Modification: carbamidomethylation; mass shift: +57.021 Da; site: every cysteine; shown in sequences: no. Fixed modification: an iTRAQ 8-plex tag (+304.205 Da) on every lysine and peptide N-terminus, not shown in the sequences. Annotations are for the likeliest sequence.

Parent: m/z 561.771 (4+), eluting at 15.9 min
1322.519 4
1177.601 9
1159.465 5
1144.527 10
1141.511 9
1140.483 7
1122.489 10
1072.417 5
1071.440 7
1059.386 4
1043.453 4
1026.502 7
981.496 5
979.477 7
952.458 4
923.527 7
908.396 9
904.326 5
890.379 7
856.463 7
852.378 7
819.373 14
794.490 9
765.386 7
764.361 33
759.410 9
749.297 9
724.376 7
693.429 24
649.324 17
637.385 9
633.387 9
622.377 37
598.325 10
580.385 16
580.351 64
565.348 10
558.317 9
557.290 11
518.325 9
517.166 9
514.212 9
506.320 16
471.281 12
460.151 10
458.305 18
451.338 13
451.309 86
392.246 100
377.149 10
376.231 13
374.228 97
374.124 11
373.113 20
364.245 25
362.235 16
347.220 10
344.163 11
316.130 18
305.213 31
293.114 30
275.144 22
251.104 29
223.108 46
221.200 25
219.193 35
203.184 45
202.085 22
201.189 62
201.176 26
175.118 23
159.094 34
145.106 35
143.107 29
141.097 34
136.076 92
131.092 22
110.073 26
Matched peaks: 451.309 y1, 580.351 y2, 693.429 y3, 347.220 y3²⁺, 794.490 y4, 923.527 y5, 392.246 b1, 649.324 b3, 764.361 b4, 908.396 b6, 471.281 b2-H2O, 890.379 b6-H2O, 1140.483 b8-H2O, 364.245 a1, 373.113 internal PCD, 517.166 internal PCDSG, 136.076 immonium Y, 305.213 cleaved tag
Suggested sequence: SPCDSGYSYETIEK, 99%
Modified residues: only the fixed ones; Theoretical neutral mass: 2243.0877 Da; Explained intensity: 35%; From protein: Microtubule-associated protein 1B (Map1b, P15205); Residues: 1908-1921; Species: Rattus norvegicus; Order not shown by the fragments: P2-C3, S5-G6, Y7-Y9

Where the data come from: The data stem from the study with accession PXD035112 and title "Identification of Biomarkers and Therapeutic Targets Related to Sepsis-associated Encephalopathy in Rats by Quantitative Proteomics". Species: Rattus norvegicus. Sample conditions: strain: Sprague-Dawley; material: whole brain tissue; time: 24 h after surgery; mixed groups: cecal ligation and puncture sepsis and sham surgery. Protease used: trypsin. Acquisition was done on TripleTOF 5600.